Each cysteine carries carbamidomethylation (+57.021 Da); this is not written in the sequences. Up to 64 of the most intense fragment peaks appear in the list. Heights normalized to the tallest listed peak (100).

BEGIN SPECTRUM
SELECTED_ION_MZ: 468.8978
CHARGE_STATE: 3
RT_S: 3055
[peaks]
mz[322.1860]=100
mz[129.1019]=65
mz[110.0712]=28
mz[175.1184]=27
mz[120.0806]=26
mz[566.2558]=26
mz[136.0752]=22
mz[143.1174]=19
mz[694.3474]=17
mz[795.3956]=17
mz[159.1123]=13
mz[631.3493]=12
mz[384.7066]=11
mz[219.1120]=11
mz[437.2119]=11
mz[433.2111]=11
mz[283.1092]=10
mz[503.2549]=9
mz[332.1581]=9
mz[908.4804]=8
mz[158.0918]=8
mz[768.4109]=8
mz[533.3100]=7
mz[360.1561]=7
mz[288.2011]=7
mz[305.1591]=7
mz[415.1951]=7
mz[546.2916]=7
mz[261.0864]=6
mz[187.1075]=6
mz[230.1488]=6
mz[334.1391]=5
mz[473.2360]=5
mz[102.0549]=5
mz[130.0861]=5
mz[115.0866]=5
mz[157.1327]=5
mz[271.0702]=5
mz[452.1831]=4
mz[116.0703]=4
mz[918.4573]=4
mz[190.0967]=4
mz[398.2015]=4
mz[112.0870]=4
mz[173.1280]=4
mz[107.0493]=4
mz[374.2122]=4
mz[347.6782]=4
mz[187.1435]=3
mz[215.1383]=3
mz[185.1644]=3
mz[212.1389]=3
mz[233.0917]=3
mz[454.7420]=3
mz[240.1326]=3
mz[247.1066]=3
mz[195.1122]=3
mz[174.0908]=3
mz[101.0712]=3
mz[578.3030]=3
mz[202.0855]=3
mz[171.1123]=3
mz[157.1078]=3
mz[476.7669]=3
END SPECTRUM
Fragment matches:
175.1184 y1
322.1860 y2
437.2119 y3
219.1120 y3++
566.2558 y4
694.3474 y5
347.6782 y5++
795.3956 y6
398.2015 y6++
908.4804 y7
454.7420 y7++
157.1078 y1-H2O
158.0918 y1-NH3
305.1591 y2-NH3
247.1066 b2-CH4SO
334.1391 b3-CH4SO
546.2916 b5-CH4SO
283.1092 a2
159.1123 internal SV-CO
187.1075 internal SV
187.1435 internal LT-CO
212.1389 internal TK-H2O
215.1383 internal LT
230.1488 internal TK
102.0549 imm. E
112.0870 imm. R-NH3
120.0806 imm. F
136.0752 imm. Y
Assignment: M[Oxidation]YSVLTKEDFR
Conf.: 99%
PTMs: oxidation on M1; Calculated mass: 1403.6755 Da; Precursor mass error: -2.8 ppm; Organism: Homo sapiens; Measured neutral mass: 1403.672 Da

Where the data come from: The sample was prepared from Homo sapiens. The proteins underwent trypsin digestion. Ions fragmented via HCD.